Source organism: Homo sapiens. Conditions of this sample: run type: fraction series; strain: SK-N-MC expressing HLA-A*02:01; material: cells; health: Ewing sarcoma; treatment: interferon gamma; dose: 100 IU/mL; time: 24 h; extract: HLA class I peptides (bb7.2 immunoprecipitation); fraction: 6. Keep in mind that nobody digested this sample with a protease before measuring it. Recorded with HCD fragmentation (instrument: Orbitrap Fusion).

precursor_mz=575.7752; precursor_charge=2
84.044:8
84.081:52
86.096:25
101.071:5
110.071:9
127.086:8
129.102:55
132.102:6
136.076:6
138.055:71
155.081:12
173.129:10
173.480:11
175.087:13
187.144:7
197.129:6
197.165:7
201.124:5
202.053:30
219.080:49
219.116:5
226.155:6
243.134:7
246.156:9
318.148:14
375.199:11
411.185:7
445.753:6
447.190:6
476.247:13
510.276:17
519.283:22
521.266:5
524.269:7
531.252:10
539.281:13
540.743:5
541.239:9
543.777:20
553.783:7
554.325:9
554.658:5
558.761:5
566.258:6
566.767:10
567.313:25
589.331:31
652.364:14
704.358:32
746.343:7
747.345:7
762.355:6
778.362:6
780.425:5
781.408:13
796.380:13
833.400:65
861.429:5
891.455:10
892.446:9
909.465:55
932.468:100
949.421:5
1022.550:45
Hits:
1) AM[Oxidation]VEDLTERA (prob. 0.99)
Chemical formula: C46H79N13O19S
Cleavages seen: 8 of 9
Protein: Zinc finger and SCAN domain-containing protein 25 (ZSCAN25, Q6NSZ9)
Residues: 115-124
Species: Homo sapiens
Order not fixed by the main ion series: A1-M2
Peak identities:
imm E-H2O	84.04
imm L/I	86.10
b2-CH4SO	155.08
b2	219.08
y2	246.16
b3	318.15
y3	375.20
b4	447.19
y4	476.25
b9^2	531.25
precursor-CH4SO^2	543.78
precursor-H2O^2	566.77
y5	589.33
y6	704.36
y7	833.40
y8	932.47